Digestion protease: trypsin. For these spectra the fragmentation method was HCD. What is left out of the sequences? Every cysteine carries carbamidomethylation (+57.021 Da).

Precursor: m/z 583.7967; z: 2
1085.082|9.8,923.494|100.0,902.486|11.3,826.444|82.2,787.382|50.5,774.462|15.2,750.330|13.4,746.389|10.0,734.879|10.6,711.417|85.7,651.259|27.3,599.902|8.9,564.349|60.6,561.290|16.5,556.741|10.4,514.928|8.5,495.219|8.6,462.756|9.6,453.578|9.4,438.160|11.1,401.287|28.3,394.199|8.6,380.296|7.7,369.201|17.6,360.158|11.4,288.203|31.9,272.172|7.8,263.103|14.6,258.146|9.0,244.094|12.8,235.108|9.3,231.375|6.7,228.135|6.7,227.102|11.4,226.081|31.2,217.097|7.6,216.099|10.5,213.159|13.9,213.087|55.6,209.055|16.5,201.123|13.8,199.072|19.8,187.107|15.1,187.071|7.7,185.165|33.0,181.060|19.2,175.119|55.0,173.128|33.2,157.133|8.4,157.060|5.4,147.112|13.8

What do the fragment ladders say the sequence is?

The 2+ precursor ion, m/z 583.7967, has neutral mass 1165.579 Da.

y ladder, read from the C-terminal end, beginning with water plus a proton (19.018):
y1 175.119: +156.101 = R
y2 288.203: +113.084 = L/I
y3 401.287: +113.084 = L/I
y4 564.349: +163.062 = Y
y5 711.417: +147.068 = F
y6 826.444: +115.027 = D
y7 923.494: +97.050 = P
Gap from the last y ion to MH+: 243.09 = a gap, perhaps D + Q, or E + N, or G + W

These singly charged ions give only part of the sequence: [243.09]PDFYLLR. Any L could be I.

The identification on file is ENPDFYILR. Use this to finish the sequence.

243.09 Da is EN, whose residues add up to 243.086.
Its calculated mass is 1165.577 Da, and the precursor gives 1165.579.

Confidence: 0.99
Explained peaks: 175.119 [y1] | 213.087 [int(PD)] | 216.099 [a2] | 226.081 [b2-H2O] | 235.108 [int(DF-CO)] | 244.094 [b2] | 263.103 [int(DF)] | 288.203 [y2] | 401.287 [y3] | 438.160 [b4-H2O] | 564.349 [y4] | 711.417 [y5] | 826.444 [y6] | 923.494 [y7]